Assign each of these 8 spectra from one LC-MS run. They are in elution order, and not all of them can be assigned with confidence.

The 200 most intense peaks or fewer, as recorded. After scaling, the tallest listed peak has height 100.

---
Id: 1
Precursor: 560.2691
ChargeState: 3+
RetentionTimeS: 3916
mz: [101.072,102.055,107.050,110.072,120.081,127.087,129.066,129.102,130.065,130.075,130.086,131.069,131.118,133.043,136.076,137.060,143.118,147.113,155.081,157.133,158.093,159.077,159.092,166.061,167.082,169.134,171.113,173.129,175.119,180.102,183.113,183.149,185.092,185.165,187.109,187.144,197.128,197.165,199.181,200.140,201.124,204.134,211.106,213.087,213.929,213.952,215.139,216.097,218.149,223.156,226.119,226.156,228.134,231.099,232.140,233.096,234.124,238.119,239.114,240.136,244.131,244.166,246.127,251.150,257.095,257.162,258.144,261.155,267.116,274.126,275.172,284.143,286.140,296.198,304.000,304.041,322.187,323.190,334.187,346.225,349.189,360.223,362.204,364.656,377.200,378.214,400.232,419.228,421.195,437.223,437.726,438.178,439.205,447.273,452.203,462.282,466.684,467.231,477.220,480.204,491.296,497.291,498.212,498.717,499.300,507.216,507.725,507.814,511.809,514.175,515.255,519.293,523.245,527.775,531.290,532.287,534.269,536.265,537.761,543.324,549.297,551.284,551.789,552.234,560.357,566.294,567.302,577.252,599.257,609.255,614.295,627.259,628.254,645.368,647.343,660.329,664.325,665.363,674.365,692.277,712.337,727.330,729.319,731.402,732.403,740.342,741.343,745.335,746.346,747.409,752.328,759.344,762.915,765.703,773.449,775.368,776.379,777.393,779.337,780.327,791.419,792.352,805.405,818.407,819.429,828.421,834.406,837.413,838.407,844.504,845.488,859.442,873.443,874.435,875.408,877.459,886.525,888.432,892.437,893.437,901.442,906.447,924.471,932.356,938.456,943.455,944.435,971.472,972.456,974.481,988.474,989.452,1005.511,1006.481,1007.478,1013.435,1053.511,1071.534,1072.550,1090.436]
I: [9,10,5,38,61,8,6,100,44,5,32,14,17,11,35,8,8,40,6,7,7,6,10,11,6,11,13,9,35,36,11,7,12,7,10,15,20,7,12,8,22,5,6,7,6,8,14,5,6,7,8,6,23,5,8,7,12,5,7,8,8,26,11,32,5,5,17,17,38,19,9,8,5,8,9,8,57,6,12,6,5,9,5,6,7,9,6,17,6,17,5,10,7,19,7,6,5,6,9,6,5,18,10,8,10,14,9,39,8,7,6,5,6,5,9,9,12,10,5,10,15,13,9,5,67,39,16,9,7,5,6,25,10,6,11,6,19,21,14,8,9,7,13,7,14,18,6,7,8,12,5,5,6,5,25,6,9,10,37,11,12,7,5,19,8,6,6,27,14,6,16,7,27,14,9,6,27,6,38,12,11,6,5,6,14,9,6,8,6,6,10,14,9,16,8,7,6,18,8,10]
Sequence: IHSEC[Carbamidomethyl]LTGDVFGSQK selected as M+1 [confident]
Taxon: Helicobacter cinaedi
Ion assignments: 101.072 [immonium Q], 102.055 [immonium E], 110.072 [immonium H], 120.081 [immonium F], 129.102 [y1-H2O], 130.086 [y1-NH3], 133.043 [immonium C(cam)], 147.113 [y1], 223.156 [a2], 251.150 [b2], 257.162 [y2-H2O], 258.144 [y2-NH3], 275.172 [y2], 362.204 [y3], 419.228 [y4], 421.195 [b7^2+], 467.231 [b4], 498.212 [b9-H2O^2+], 498.717 [b9-H2O^2+ M+1], 507.216 [b9^2+], 514.175 [int(HSEC[Carbamidomethyl])], 566.294 [y5], 567.302 [y5 M+1], 599.257 [a5], 609.255 [b5-H2O], 627.259 [b5], 647.343 [y6-H2O], 665.363 [y6], 740.342 [b6], 741.343 [b6 M+1], 837.413 [y8], 938.456 [y9], 1013.435 [b9]

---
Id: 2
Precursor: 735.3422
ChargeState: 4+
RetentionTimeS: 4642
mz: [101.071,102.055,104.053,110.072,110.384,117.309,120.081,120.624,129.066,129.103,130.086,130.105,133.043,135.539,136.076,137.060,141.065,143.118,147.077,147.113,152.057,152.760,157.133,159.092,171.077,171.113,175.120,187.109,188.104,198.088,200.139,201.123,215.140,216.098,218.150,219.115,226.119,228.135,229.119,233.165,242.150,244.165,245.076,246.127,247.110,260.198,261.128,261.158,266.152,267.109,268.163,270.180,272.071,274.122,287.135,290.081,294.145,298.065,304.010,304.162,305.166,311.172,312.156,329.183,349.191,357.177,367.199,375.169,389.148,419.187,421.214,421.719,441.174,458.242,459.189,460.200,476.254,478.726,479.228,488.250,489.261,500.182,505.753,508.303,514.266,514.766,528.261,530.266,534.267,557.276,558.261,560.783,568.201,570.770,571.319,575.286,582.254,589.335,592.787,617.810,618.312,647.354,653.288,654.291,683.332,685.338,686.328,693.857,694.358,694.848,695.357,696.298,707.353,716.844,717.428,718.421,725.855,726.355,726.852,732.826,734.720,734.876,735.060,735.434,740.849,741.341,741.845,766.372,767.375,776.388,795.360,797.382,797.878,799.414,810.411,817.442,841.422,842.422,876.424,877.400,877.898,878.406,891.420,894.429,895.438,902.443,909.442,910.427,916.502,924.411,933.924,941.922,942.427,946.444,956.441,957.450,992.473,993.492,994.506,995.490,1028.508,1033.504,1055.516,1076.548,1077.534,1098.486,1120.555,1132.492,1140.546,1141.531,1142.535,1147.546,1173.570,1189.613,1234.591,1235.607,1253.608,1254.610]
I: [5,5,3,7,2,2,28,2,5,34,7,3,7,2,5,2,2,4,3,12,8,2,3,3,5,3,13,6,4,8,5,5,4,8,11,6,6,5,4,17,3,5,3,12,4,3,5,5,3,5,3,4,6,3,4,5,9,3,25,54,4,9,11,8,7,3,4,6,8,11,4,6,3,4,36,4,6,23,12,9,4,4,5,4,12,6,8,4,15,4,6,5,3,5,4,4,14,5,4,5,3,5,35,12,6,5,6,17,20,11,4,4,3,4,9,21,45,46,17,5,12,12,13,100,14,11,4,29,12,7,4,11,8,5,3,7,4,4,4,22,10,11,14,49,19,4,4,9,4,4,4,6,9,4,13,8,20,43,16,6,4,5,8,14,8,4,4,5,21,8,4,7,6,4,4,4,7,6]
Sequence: FLKHEAN[Deamidated]DVEC[Carbamidomethyl]IDMNKTDELGQMAK selected as M+1 [probable]
Ion assignments: 101.071 [immonium Q], 102.055 [immonium E], 104.053 [immonium M], 110.072 [immonium H], 120.081 [immonium F], 129.103 [y1-H2O], 130.086 [y1-NH3], 130.105 [y1-H2O M+1], 133.043 [immonium C(cam)], 147.113 [y1], 200.139 [y2-H2O], 201.123 [y2-NH3], 218.150 [y2], 233.165 [a2], 261.158 [b2], 349.191 [y3], 389.148 [int(VEC[Carbamidomethyl])], 421.214 [b7^2+], 421.719 [b7^2+ M+1], 478.726 [b8^2+], 479.228 [b8^2+ M+1], 508.303 [b4-H2O], 528.261 [b9^2+], 534.267 [y5], 560.783 [y10^2+], 592.787 [b10^2+], 617.810 [y11^2+], 618.312 [y11^2+ M+1], 647.354 [y6], 683.332 [y12^2+], 740.849 [y13^2+], 776.388 [y7], 797.382 [y14^2+], 797.878 [y14^2+ M+1], 841.422 [b7], 842.422 [b7 M+1], 877.400 [y15^2+], 877.898 [y15^2+ M+1], 878.406 [y15^2+ M+2], 891.420 [y8], 941.922 [y16^2+], 942.427 [y16^2+ M+1], 956.441 [b8], 957.450 [b8 M+1], 992.473 [y9], 1055.516 [b9], 1120.555 [y10], 1234.591 [y11]

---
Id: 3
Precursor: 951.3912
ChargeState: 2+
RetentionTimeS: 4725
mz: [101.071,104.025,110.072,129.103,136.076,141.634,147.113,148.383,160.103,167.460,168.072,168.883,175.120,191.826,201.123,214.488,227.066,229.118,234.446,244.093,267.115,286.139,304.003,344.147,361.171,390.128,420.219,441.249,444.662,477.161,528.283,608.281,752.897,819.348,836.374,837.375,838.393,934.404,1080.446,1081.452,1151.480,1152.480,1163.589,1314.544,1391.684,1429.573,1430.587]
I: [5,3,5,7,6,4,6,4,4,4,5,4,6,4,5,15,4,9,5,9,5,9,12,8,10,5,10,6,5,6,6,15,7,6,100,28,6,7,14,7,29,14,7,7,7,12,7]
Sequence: LDDQN[Deamidated]YAEDPMGMSASR selected as M+1 [probable]
Taxon: Helicobacter cinaedi
Ion assignments: 101.071 [immonium Q], 136.076 [immonium Y], 175.120 [y1], 201.123 [a2], 229.118 [b2], 244.093 [int(DQ)], 344.147 [b3], 420.219 [y4], 608.281 [y6], 819.348 [y8-NH3], 836.374 [y8], 837.375 [y8 M+1], 1080.446 [y10], 1081.452 [y10 M+1], 1151.480 [y11], 1152.480 [y11 M+1], 1314.544 [y12], 1429.573 [y13], 1430.587 [y13 M+1]

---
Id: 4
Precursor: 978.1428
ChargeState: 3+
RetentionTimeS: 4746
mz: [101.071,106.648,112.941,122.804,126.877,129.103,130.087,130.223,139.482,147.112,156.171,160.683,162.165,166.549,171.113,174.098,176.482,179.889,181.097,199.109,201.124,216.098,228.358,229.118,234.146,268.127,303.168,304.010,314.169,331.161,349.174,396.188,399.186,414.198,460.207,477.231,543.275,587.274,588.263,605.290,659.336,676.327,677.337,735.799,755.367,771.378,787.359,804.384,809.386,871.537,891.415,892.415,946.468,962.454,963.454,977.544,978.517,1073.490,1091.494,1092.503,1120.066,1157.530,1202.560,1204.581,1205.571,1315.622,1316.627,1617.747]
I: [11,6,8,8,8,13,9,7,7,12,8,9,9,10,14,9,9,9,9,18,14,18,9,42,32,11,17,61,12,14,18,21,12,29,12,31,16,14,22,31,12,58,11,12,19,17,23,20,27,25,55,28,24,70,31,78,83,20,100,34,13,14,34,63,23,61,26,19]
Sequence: LDSTQN[Deamidated]LADKDLPTSQIEASQAQQDSK [likely] or LDSTQ[Deamidated]NLADKDLPTSQIEASQAQQDSK [unlikely]
Taxon: Helicobacter cinaedi
Ion assignments for the leading candidate: 101.071 [immonium Q], 129.103 [y1-H2O], 130.087 [y1-NH3], 147.112 [y1], 171.113 [int(PT-CO)], 181.097 [int(PT-H2O)], 199.109 [int(PT)], 201.124 [a2], 216.098 [int(SQ)], 229.118 [b2], 234.146 [y2], 314.169 [int(IEA)], 331.161 [y3-H2O], 349.174 [y3], 399.186 [b4-H2O], 414.198 [int(PTSQ)], 460.207 [y4-NH3], 477.231 [y4], 587.274 [y5-H2O], 588.263 [y5-NH3], 605.290 [y5], 676.327 [y6], 787.359 [y7-NH3], 804.384 [y7], 809.386 [y15^2+], 891.415 [y8], 892.415 [y8 M+1], 962.454 [y9], 963.454 [y9 M+1], 1073.490 [y10-H2O], 1091.494 [y10], 1092.503 [y10 M+1], 1202.560 [b11], 1204.581 [y11], 1315.622 [b12], 1316.627 [b12 M+1]

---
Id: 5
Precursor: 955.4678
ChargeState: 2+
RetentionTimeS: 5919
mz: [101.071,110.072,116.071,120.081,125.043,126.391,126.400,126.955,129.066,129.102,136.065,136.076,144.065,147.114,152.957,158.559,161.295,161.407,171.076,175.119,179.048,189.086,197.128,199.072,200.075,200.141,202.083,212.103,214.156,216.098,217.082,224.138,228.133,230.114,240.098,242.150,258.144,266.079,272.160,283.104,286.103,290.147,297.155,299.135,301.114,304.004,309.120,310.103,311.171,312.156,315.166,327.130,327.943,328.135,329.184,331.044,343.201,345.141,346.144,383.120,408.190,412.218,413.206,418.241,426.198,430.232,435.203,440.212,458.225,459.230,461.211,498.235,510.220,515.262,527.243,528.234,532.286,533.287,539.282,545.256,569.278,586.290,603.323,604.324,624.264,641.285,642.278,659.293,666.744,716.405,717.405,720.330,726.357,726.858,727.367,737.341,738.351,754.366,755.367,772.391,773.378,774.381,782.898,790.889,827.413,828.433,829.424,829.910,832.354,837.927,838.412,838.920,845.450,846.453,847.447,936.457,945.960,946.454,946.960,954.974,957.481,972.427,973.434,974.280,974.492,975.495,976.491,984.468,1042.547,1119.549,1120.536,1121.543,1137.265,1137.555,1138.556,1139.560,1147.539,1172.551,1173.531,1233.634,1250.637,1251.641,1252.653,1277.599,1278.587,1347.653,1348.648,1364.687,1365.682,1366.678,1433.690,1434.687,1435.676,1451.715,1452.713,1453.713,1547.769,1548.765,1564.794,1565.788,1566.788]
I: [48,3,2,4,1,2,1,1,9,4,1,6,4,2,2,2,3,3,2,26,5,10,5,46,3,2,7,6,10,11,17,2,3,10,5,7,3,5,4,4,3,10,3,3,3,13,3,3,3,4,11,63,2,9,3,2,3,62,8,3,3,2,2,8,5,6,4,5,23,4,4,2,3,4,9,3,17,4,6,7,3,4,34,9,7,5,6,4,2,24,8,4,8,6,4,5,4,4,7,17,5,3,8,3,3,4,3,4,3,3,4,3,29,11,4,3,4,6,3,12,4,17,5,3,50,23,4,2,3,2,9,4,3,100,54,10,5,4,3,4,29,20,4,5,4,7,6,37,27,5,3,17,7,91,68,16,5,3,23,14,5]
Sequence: DTQISNLYEEIANKDR selected as M+1 [confident]
Taxon: Helicobacter cinaedi
Ion assignments: 101.071 [immonium Q], 136.076 [immonium Y], 175.119 [y1], 189.086 [a2], 199.072 [b2-H2O], 200.075 [b2-H2O M+1], 200.141 [int(NL-CO)], 202.083 [int(SN)], 212.103 [int(TQ-H2O)], 214.156 [int(QI-CO)], 217.082 [b2], 228.133 [int(NL)], 230.114 [int(TQ)], 242.150 [int(QI)], 290.147 [y2], 297.155 [int(ISN-H2O)], 311.171 [int(QIS-H2O)], 315.166 [int(ISN)], 327.130 [b3-H2O], 328.135 [b3-H2O M+1], 329.184 [int(QIS)], 343.201 [int(TQI)], 345.141 [b3], 346.144 [b3 M+1], 418.241 [y3], 430.232 [a4], 440.212 [b4-H2O], 458.225 [b4], 459.230 [b4 M+1], 515.262 [y4-NH3], 527.243 [b5-H2O], 528.234 [b5-NH3], 532.286 [y4], 533.287 [y4 M+1], 545.256 [b5], 569.278 [y9^2+], 586.290 [y5-NH3], 603.323 [y5], 604.324 [y5 M+1], 641.285 [b6-H2O], 642.278 [b6-NH3], 716.405 [y6], 717.405 [y6 M+1], 726.357 [y12^2+], 726.858 [y12^2+ M+1], 772.391 [b7], 782.898 [y13^2+], 837.927 [y14-H2O^2+], 838.412 [y14-NH3^2+], 838.920 [y14-NH3^2+ M+1], 845.450 [y7], 846.453 [y7 M+1], 945.960 [prec-H2O^2+], 946.454 [prec-NH3^2+], 946.960 [prec-NH3^2+ M+1], 954.974 [prec^2+], 974.492 [y8], 975.495 [y8 M+1], 976.491 [y8 M+2], 1119.549 [y9-H2O], 1120.536 [y9-NH3], 1121.543 [y9-NH3 M+1], 1137.555 [y9], 1138.556 [y9 M+1], 1139.560 [y9 M+2], 1250.637 [y10], 1251.641 [y10 M+1], 1252.653 [y10 M+2], 1347.653 [y11-NH3], 1348.648 [y11-NH3 M+1], 1364.687 [y11], 1365.682 [y11 M+1], 1366.678 [y11 M+2], 1434.687 [y12-NH3], 1451.715 [y12], 1452.713 [y12 M+1], 1453.713 [y12 M+2], 1547.769 [y13-NH3], 1548.765 [y13-NH3 M+1], 1564.794 [y13], 1565.788 [y13 M+1], 1566.788 [y13 M+2]

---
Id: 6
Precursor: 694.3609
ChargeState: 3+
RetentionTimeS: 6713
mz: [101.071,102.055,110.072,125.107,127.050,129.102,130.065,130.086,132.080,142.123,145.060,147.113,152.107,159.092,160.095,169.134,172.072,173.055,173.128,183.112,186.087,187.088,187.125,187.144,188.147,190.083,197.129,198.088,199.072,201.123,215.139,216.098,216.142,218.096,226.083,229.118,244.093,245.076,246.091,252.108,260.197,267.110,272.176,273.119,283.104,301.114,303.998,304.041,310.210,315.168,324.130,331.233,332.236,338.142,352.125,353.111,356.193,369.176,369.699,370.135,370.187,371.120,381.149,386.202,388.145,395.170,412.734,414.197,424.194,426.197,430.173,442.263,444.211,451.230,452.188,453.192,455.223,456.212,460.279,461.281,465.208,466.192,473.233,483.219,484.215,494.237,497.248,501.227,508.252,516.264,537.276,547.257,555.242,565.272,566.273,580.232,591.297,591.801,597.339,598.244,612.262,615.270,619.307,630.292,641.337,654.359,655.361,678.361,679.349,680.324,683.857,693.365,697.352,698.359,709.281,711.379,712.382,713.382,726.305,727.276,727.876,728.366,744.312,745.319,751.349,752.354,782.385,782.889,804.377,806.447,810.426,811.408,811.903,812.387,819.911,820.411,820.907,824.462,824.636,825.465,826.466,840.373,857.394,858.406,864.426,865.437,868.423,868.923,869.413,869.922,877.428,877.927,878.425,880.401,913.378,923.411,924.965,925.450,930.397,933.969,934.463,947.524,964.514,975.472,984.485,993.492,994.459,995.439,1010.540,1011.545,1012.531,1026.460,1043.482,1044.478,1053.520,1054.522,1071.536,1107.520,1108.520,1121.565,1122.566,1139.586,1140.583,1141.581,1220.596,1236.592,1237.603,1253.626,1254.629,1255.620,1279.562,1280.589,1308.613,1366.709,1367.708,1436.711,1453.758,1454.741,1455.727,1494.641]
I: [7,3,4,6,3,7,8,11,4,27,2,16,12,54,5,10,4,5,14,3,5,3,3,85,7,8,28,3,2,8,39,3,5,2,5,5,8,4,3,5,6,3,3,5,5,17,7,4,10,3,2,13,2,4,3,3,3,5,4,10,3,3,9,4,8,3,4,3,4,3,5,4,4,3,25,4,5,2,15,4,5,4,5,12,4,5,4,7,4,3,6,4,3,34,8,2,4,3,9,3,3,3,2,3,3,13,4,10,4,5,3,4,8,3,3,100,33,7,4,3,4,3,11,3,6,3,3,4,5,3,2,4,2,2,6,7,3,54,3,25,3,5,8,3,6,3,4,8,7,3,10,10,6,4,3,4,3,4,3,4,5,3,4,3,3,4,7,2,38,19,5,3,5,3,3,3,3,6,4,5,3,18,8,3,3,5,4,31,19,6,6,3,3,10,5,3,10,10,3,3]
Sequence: LTIN[Deamidated]GQSLNEWLGGHEAIK [confident]
Precursor mass error: +0.9 ppm | Taxon: Helicobacter cinaedi
Ion assignments: 101.071 [immonium Q], 102.055 [immonium E], 110.072 [immonium H], 129.102 [y1-H2O], 130.086 [y1-NH3], 145.060 [int(N[Deamidated]G-CO)], 147.113 [y1], 159.092 [immonium W], 160.095 [immonium W M+1], 173.055 [int(N[Deamidated]G)], 173.128 [int(SL-CO)], 183.112 [int(SL-H2O)], 186.087 [int(GQ)], 187.144 [a2], 188.147 [a2 M+1], 197.129 [b2-H2O], 198.088 [int(QS-H2O)], 201.123 [int(SL)], 215.139 [b2], 216.098 [int(QS)], 216.142 [b2 M+1], 226.083 [int(NE-H2O)], 229.118 [int(IN[Deamidated])], 244.093 [int(NE)], 252.108 [int(GGH)], 260.197 [y2], 267.110 [int(HE)], 273.119 [int(GQS)], 301.114 [int(N[Deamidated]GQ)], 310.210 [b3-H2O], 315.168 [int(SLN)], 324.130 [int(GHE)], 331.233 [y3], 332.236 [y3 M+1], 356.193 [y7^2+], 381.149 [int(GGHE)], 386.202 [int(GQSL)], 388.145 [int(N[Deamidated]GQS)], 395.170 [int(GHEA)], 412.734 [y8^2+], 414.197 [int(IN[Deamidated]GQ)], 430.173 [int(NEW)], 442.263 [y4-H2O], 444.211 [int(SLNE)], 451.230 [int(HEAI)], 460.279 [y4], 461.281 [y4 M+1], 597.339 [y5], 654.359 [y6], 655.361 [y6 M+1], 683.857 [y12^2+], 697.352 [b7-H2O], 698.359 [b7-H2O M+1], 711.379 [y7], 712.382 [y7 M+1], 713.382 [y7 M+2], 782.889 [y14-NH3^2+], 806.447 [y8-H2O], 810.426 [b8-H2O], 811.408 [b15^2+], 811.903 [b15^2+ M+1], 819.911 [y15^2+], 820.411 [y15^2+ M+1], 820.907 [y15^2+ M+2], 824.462 [y8], 825.465 [y8 M+1], 826.466 [y8 M+2], 868.423 [y16-H2O^2+], 868.923 [y16-NH3^2+], 877.428 [y16^2+], 877.927 [y16^2+ M+1], 878.425 [y16^2+ M+2], 924.965 [y17-H2O^2+], 933.969 [y17^2+], 934.463 [y17^2+ M+1], 984.485 [y18^2+], 1010.540 [y9], 1011.545 [y9 M+1], 1053.520 [b10-H2O], 1054.522 [b10-H2O M+1], 1071.536 [b10], 1121.565 [y10-H2O], 1122.566 [y10-H2O M+1], 1139.586 [y10], 1140.583 [y10 M+1], 1141.581 [y10 M+2], 1236.592 [y11-NH3], 1237.603 [y11-NH3 M+1], 1253.626 [y11], 1254.629 [y11 M+1], 1366.709 [y12], 1367.708 [y12 M+1], 1436.711 [y13-NH3], 1453.758 [y13]

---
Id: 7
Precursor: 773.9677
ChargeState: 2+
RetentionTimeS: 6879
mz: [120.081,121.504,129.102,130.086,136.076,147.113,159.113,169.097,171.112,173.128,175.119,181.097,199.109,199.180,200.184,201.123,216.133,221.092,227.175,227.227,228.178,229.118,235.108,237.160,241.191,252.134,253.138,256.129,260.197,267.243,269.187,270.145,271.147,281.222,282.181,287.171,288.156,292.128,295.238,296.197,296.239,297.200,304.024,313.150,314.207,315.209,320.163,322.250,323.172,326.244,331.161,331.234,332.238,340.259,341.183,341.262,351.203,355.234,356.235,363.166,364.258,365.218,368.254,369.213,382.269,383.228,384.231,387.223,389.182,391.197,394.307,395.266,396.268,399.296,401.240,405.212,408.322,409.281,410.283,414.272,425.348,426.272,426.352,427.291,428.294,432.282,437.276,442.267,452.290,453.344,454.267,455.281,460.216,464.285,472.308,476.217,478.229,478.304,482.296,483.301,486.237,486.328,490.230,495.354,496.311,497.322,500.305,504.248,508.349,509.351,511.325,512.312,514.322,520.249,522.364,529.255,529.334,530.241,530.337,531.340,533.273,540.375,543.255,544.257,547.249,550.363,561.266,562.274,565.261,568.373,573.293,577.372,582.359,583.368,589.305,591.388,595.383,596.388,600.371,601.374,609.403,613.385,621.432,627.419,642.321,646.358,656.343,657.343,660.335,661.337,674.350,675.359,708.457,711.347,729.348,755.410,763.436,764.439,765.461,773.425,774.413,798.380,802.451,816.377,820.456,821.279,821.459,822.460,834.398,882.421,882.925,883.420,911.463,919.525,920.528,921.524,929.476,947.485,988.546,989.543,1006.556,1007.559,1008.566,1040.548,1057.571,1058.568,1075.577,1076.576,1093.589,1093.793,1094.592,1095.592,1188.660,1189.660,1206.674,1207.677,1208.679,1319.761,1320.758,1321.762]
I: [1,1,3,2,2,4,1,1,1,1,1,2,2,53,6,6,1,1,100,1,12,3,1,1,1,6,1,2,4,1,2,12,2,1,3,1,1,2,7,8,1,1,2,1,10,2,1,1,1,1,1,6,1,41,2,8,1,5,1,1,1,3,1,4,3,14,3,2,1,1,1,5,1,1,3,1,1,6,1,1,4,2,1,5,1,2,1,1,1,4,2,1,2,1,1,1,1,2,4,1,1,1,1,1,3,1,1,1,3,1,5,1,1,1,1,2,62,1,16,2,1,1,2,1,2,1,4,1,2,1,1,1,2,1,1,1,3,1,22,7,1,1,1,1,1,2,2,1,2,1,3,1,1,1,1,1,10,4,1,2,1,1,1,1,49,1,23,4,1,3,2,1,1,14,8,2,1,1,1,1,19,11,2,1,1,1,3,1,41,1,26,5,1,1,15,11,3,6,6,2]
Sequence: LLLLSSVGYAPTALK selected as M+1 [confident]
Taxon: Helicobacter cinaedi
Ion assignments: 129.102 [y1-H2O], 130.086 [y1-NH3], 136.076 [immonium Y], 147.113 [y1], 169.097 [int(AP)], 171.112 [int(PT-CO)], 173.128 [int(LS-CO)], 181.097 [int(PT-H2O)], 199.109 [int(PT)], 199.180 [a2], 200.184 [a2 M+1], 201.123 [int(LS)], 221.092 [int(GY)], 227.175 [b2], 228.178 [b2 M+1], 235.108 [int(YA)], 252.134 [int(APT-H2O)], 253.138 [int(APT-H2O) M+1], 260.197 [y2], 270.145 [int(APT)], 271.147 [int(APT) M+1], 288.156 [int(LSS)], 292.128 [int(GYA)], 314.207 [y3-NH3], 315.209 [y3-NH3 M+1], 320.163 [int(VGY)], 322.250 [b3-H2O], 331.161 [int(SSVG)], 331.234 [y3], 332.238 [y3 M+1], 340.259 [b3], 341.183 [int(APTA)], 341.262 [b3 M+1], 383.228 [int(PTAL)], 384.231 [int(PTAL) M+1], 387.223 [int(LSSV)], 389.182 [int(GYAP)], 391.197 [int(VGYA)], 401.240 [int(LLSS)], 414.272 [y4-H2O], 425.348 [a4], 426.352 [a4 M+1], 427.291 [int(LLLS)], 428.294 [int(LLLS) M+1], 432.282 [y4], 453.344 [b4], 511.325 [y5-H2O], 512.312 [y5-NH3], 522.364 [b5-H2O], 529.334 [y5], 530.337 [y5 M+1], 531.340 [y5 M+2], 540.375 [b5], 582.359 [y6-H2O], 583.368 [y6-H2O M+1], 600.371 [y6], 601.374 [y6 M+1], 609.403 [b6-H2O], 763.436 [y7], 764.439 [y7 M+1], 802.451 [y8-H2O], 820.456 [y8], 821.459 [y8 M+1], 822.460 [y8 M+2], 919.525 [y9], 920.528 [y9 M+1], 921.524 [y9 M+2], 988.546 [y10-H2O], 989.543 [y10-H2O M+1], 1006.556 [y10], 1007.559 [y10 M+1], 1008.566 [y10 M+2], 1075.577 [y11-H2O], 1076.576 [y11-H2O M+1], 1093.589 [y11], 1094.592 [y11 M+1], 1095.592 [y11 M+2], 1188.660 [y12-H2O], 1189.660 [y12-H2O M+1], 1206.674 [y12], 1207.677 [y12 M+1], 1208.679 [y12 M+2], 1319.761 [y13], 1320.758 [y13 M+1], 1321.762 [y13 M+2]

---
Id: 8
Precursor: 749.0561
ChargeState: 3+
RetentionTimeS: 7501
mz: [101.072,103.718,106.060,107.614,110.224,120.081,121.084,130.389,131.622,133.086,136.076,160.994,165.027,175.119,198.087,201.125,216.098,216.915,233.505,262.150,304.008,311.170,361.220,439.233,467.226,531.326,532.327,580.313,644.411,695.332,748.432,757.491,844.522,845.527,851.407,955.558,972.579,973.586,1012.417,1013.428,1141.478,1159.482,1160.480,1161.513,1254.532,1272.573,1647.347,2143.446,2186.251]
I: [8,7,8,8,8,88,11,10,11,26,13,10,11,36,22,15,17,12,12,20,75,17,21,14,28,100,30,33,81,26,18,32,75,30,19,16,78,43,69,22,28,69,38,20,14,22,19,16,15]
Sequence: HTEVIDSN[Deamidated]DFIQSLLGIVSR selected as M+1 [probable]
Ion assignments: 101.072 [immonium Q], 120.081 [immonium F], 121.084 [immonium F M+1], 175.119 [y1], 198.087 [int(QS-H2O)], 201.125 [int(SL)], 216.098 [int(QS)], 262.150 [y2], 361.220 [y3], 467.226 [b4], 531.326 [y5], 532.327 [y5 M+1], 580.313 [b5], 644.411 [y6], 695.332 [b6], 757.491 [y7], 844.522 [y8], 845.527 [y8 M+1], 955.558 [y9-NH3], 972.579 [y9], 973.586 [y9 M+1], 1012.417 [b9], 1013.428 [b9 M+1], 1141.478 [b10-H2O], 1159.482 [b10], 1160.480 [b10 M+1], 1272.573 [b11]

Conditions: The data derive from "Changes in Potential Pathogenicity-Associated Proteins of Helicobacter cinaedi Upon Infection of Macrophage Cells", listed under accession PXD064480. The analysed material came from Helicobacter cinaedi CCUG 18818 = ATCC BAA-847. The sample: strain: ATCC BAA-847. Enzymatic digestion was performed using trypsin. The experiment used Q Exactive HF as its mass spectrometer.